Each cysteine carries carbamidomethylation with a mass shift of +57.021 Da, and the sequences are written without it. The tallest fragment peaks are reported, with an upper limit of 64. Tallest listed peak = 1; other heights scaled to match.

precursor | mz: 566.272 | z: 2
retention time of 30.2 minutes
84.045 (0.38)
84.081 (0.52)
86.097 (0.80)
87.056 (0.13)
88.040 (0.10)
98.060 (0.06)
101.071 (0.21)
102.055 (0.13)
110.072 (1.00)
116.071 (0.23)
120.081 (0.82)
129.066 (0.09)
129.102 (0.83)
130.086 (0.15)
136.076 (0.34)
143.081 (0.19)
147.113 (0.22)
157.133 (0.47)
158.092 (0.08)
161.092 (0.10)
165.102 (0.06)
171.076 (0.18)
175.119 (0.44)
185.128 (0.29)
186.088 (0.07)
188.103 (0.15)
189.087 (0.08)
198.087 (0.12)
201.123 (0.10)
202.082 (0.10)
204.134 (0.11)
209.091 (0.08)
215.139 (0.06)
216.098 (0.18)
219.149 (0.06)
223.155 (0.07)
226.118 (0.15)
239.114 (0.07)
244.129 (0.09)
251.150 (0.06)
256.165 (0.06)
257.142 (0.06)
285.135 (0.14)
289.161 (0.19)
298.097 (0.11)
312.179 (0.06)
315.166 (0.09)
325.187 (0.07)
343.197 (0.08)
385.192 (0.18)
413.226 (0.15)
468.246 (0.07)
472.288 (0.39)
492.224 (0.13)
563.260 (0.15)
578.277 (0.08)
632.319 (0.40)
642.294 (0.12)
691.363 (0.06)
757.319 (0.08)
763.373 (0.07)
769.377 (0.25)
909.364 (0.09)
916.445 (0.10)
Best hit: NTFHCPSLR 99%
Modifications: only the fixed ones
Molecular formula: C48H74N16O14S
Intensity explained: 43%
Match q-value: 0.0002
Peak identities: y_1 (175.119) | y_4 (472.288) | y_5 (632.319) | y_6 (769.377) | y_6^2 (385.192) | y_7 (916.445) | b_2 (216.098) | y_1-NH3 (158.092) | b_2-H2O (198.087) | a_1 (87.056) | a_2 (188.103) | internal-SL (201.123) | internal-FH-CO (257.142) | internal-FH (285.135) | internal-HC (298.097) | imm L/I (86.097) | imm H (110.072) | imm F (120.081)
Likely interfering peptide: DKVFQGNFDNDTHR (3+, m/z 564.93): b_2 (244.129) | y_2 (312.179) | b_3 (343.197) | y_3 (413.226) | y_5 (642.294) | y_6 (757.319)

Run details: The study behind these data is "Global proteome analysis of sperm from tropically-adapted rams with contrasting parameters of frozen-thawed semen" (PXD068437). Sample species: Ovis aries. Proteins were cut into peptides with trypsin. The instrument was Q Exactive Plus.